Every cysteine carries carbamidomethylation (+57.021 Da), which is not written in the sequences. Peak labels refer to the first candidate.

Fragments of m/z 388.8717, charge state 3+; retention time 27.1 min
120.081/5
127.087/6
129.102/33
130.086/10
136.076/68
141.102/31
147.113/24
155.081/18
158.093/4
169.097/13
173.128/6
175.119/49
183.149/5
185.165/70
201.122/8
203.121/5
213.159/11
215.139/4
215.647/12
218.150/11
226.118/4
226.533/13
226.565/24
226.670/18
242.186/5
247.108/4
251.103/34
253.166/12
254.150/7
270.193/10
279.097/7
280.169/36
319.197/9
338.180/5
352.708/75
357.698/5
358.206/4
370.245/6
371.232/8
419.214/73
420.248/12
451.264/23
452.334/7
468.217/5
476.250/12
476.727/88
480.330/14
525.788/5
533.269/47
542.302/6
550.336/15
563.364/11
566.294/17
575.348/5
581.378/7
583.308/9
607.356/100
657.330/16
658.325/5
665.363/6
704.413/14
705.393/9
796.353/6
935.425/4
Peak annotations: 175.119: y1, 215.647: y3++, 280.169: y4++, 419.214: y6++, 476.727: y7++, 533.269: y8++, 213.159: b2, 158.093: y1-NH3, 542.302: y4-NH3, 657.330: y5-NH3, 935.425: y7-NH3, 468.217: y7-NH3++, 185.165: a2, 251.103: DY-CO internal, 279.097: DY internal, 136.076: Imm-Y
Peptide call: VIDYDEVRR
Confidence: very strong, 99%
Modified residues: none
Calculated mass: 1163.5935 Da
Mass error: -0.2 ppm
Explained intensity: 44%
Species: Fervidobacterium pennivorans
Measured neutral mass: 1163.593 Da
Order taken from the database: Y4-D5, V7-R8
Probable co-eluting peptide: APGVIYR, 2+, precursor 388.23. Ions: 169.097: b2, 226.118: b3, 338.180: y2, 451.264: y3, 550.336: y4, 607.356: y5, 704.413: y6

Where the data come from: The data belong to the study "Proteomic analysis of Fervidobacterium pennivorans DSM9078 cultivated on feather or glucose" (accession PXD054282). Sample organism: Fervidobacterium pennivorans DSM 9078. Experimental condition: strain: DSM 9078; genome: CP003260. Protease for the digest: trypsin. Note that the instrument was Orbitrap Exploris 480.